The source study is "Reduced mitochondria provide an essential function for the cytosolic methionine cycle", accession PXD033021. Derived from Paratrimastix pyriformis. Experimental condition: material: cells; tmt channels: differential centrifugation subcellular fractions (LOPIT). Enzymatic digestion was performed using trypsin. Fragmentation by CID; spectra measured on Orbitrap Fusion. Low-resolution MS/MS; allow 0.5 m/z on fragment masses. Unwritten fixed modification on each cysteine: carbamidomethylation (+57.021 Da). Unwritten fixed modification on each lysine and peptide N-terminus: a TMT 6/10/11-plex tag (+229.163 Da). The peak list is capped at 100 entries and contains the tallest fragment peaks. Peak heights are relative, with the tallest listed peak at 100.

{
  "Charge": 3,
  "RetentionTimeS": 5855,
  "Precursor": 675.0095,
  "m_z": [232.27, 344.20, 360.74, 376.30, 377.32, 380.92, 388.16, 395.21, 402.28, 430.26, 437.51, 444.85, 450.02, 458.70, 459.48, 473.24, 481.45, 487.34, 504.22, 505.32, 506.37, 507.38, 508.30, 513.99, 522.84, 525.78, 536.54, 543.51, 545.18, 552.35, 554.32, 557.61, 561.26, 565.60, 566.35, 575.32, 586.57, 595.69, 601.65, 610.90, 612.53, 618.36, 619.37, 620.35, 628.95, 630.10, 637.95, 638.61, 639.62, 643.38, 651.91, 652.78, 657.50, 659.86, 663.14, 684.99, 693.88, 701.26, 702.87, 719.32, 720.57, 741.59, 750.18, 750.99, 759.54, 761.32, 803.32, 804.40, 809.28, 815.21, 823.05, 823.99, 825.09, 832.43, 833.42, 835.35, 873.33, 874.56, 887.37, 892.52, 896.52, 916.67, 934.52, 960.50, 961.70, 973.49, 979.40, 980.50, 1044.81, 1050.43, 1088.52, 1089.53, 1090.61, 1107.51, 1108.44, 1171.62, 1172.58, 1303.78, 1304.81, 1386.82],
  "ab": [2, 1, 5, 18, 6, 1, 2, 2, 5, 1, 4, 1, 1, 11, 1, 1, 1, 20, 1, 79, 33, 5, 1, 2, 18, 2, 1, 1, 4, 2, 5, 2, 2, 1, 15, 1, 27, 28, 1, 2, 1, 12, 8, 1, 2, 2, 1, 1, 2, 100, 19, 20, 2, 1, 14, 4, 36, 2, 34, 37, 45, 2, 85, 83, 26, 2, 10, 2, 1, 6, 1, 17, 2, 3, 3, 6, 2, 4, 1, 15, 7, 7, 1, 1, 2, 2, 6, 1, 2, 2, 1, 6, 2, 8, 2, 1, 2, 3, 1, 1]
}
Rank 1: VTMNQIGASGDPDLYGR
Confidence: probable
Alternatives: n/a
Theoretical neutral mass: 2022.0043 Da | Precursor error: +1.2 ppm | Intensity explained: 33% | Bond coverage: 10 of 16 | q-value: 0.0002 | Protein: EGF-like domain-containing protein (PAPYR_5068, A0ABQ8UMT4) | Residues: 92-108 | Measured neutral mass: 2022.007 Da | Residues whose order the peaks leave open: V1-M3, N4-Q5, P12-L14, G16-R17
Marked peaks: y6++ (360.74), y3 (395.21), b6++ (458.70), b7++ (487.34), b8-H2O++ (513.99), b8++ (522.84), y11++ (554.32), b3 (561.26), b9++ (566.35), y12++ (610.90), b11-H2O++ (643.38), b11++ (652.78), b4-H2O (657.50), y6 (720.57), b5 (803.32), b5 M+1 (804.40), b14++ (815.21), y7 (835.35), y8 (892.52), b15++ (896.52), y9 (979.40), y9 M+1 (980.50), y11-H2O (1089.53), y11-H2O M+1 (1090.61), y11 (1107.51), y11 M+1 (1108.44), b11 (1303.78), b11 M+1 (1304.81)